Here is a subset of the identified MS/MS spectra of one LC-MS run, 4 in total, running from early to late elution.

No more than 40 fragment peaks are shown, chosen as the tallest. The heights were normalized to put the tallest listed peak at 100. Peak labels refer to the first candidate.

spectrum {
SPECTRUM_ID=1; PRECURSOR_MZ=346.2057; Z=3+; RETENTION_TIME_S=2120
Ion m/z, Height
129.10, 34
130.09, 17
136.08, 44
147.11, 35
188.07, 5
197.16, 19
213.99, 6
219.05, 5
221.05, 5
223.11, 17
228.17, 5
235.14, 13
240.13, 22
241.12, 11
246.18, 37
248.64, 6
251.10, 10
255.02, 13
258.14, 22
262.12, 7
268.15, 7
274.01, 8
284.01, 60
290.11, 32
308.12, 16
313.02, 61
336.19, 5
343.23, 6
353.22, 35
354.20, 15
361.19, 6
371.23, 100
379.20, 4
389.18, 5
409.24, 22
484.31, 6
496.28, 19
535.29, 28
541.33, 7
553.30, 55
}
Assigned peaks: y_1+ (147.11), y_2+ (246.18), y_3+ (409.24), y_4+ (496.28), y_4++ (248.64), y_5+ (553.30), b_2+ (258.14), b_3+ (371.23), b_4+ (484.31), b_5+ (541.33), y_1-H2O+ (129.10), y_1-NH3+ (130.09), y_2-H2O+ (228.17), y_5-H2O+ (535.29), y_5-H2O++ (268.15), b_2-H2O+ (240.13), b_2-NH3+ (241.12), b_3-H2O+ (353.22), b_3-NH3+ (354.20), a_3+ (343.23), int(SY-CO) (223.11), int(SY) (251.10), int(GSY-H2O) (290.11), int(GSY) (308.12), immonium Y (136.08)
Putative IDs: {"KELLGSYVK": "99%"}

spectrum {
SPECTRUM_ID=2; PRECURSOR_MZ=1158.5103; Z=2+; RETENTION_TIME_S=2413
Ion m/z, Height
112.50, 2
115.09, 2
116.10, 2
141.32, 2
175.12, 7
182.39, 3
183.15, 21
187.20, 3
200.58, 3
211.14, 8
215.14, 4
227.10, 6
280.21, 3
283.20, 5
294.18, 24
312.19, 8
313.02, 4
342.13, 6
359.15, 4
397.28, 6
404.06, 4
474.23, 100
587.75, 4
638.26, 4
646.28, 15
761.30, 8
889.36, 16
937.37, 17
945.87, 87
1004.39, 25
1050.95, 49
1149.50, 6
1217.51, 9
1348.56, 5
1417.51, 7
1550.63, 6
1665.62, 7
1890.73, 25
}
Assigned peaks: y_1+ (175.12), y_4+ (474.23), y_6+ (646.28), y_7+ (761.30), y_8+ (889.36), y_9+ (1004.39), y_11+ (1217.51), y_12+ (1348.56), y_17+ (1890.73), y_17++ (945.87), y_19++ (1050.95), b_2+ (215.14), b_3+ (312.19), y_17-NH3++ (937.37), b_3-H2O+ (294.18), p-NH3++ (1149.50), int(PL-CO) (183.15), int(PL) (211.14), int(PE) (227.10), int(PED) (342.13)
Putative IDs: {"LTPLPEDNSMNVDQDGDPSDR with an M+1 precursor": "90%"}

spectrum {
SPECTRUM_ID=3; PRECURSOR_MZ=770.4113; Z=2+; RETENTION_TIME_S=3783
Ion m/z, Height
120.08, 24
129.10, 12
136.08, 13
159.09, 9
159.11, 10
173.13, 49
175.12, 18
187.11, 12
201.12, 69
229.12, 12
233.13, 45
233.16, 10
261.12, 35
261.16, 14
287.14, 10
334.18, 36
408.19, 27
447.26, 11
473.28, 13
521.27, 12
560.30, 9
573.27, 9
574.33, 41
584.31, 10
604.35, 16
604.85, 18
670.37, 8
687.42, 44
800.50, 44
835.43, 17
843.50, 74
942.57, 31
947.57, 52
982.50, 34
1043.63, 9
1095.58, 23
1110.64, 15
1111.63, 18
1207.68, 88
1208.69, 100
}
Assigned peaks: y_1+ (175.12), y_4+ (473.28), y_5+ (574.33), y_6+ (687.42), y_7+ (800.50), y_8+ (947.57), y_9+ (1110.64), y_10+ (1207.68), y_10++ (604.35), b_2+ (201.12), a_2+ (173.13), int(PY-CO) (233.13), int(FL-CO) (233.16), int(PY) (261.12), int(FL) (261.16), int(PYF) (408.19), int(PYFL) (521.27), immonium F (120.08), immonium Y (136.08), y_10++ M+1 (604.85), y_10+ M+1 (1208.69)
Putative IDs: {"SLMPYFLLTQAVR with an M+1 precursor": "90%"}

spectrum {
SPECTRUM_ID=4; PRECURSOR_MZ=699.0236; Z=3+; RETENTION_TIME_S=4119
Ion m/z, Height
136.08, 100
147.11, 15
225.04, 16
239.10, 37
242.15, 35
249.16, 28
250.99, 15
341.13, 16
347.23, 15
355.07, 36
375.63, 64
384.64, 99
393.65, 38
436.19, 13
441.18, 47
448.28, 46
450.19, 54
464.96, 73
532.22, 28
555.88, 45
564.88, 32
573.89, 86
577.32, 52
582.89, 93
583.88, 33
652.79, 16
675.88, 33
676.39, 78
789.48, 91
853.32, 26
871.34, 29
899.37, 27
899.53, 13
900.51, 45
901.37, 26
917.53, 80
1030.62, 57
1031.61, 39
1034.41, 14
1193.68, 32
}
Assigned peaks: y_1+ (147.11), y_3+ (347.23), y_4+ (448.28), y_5+ (577.32), y_6+ (676.39), y_7+ (789.48), y_8+ (917.53), y_9+ (1030.62), y_10+ (1193.68), b_9+ (901.37), y_8-H2O+ (899.53), y_8-NH3+ (900.51), immonium Y (136.08)
Putative IDs: {"MSHGSNSSLYLQLVETSLK with an M+1 precursor": "90%"}

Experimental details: The sample was obtained from Homo sapiens. Peptides were generated by digestion with trypsin. MS/MS fragmentation: HCD.